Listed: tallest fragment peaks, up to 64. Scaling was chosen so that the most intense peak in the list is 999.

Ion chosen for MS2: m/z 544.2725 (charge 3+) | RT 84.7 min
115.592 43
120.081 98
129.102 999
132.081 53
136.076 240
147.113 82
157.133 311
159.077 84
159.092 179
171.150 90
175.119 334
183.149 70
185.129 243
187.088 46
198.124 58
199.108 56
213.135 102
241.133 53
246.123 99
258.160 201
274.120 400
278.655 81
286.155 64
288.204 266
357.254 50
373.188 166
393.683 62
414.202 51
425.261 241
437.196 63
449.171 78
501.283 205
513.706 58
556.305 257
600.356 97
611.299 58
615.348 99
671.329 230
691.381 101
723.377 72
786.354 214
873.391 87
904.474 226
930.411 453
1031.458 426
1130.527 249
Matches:
#1 KSWVVTGSDDMHIR (very strong)
Formula: C70H111N21O22S; Theoretical neutral mass: 1629.7933 Da; Mass error: +1.4 ppm; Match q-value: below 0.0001; Source protein: Probable coatomer subunit beta' (copb-2, Q20168); Taxon: Caenorhabditis elegans; Precursor neutral mass: 1629.796 Da; Order not fixed by the main ion series: K1-V4
Annotated peaks:
- int(TG), 159.077
- immonium W, 159.092
- y1, 175.119
- b2-H2O, 198.124
- b2-NH3, 199.108
- y3++, 213.135
- int(SW-CO), 246.123
- int(WV-CO), 258.160
- int(SW), 274.120
- y4++, 278.655
- int(WV), 286.155
- y2, 288.204
- int(SWV), 373.188
- y6++, 393.683
- y3, 425.261
- y7++, 437.196
- b4, 501.283
- y4, 556.305
- b5, 600.356
- y5, 671.329
- y6, 786.354
- y7, 873.391
- y8, 930.411
- y9, 1031.458
- y10, 1130.527

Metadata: organism=Caenorhabditis elegans. Sample details: material: whole animals, neuronal proteins labelled by TurboID; genotype: pan-neuronal pkc-1(A160E) gain of function; pan-neuronal TurboID; time: young adult; extract: streptavidin-enriched proteins, total peptides. Enzyme: trypsin. Fragmentation by HCD; spectra measured on Q Exactive HF.